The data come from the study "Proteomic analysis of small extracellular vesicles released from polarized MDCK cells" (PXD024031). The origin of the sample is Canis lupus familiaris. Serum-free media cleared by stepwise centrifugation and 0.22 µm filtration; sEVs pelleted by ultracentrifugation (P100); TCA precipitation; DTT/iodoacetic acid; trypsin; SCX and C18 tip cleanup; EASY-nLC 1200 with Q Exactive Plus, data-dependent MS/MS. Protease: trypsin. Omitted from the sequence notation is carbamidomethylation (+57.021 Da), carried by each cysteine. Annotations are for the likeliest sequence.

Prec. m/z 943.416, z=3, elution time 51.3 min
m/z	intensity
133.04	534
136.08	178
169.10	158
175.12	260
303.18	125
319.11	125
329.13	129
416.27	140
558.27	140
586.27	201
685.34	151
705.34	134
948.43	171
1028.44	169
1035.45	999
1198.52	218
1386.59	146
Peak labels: 175.12 [y1 +R] | 303.18 [y2 +Q] | 416.27 [y3 +L] | 705.34 [y5 +CE] | 948.43 [y7 +NE] | 1035.45 [y8 +S] | 1198.52 [y9 +Y] | 1386.59 [y11 +ST] | 319.11 [b3 +SAC] | 586.27 [b6 +PAV] | 685.34 [b7 +V] | 169.10 [PA internal] | 329.13 [ACP internal] | 133.04 [Imm-C(cam)] | 136.08 [Imm-Y]
Peptide candidates:
#1 SACPAVVAPVCGSDASTYSNECELQR (90%)
Modified residues: only the fixed ones | Chemical formula: C114H182N34O44S3 | Calculated monoisotopic mass: 2827.2211 Da | Matched intensity: 92% | Bond coverage: 11 of 25 | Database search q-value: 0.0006 | Order taken from the database: S1-C3, P4-V6, A8-A15, S16-T17, N20-E21, C22-E23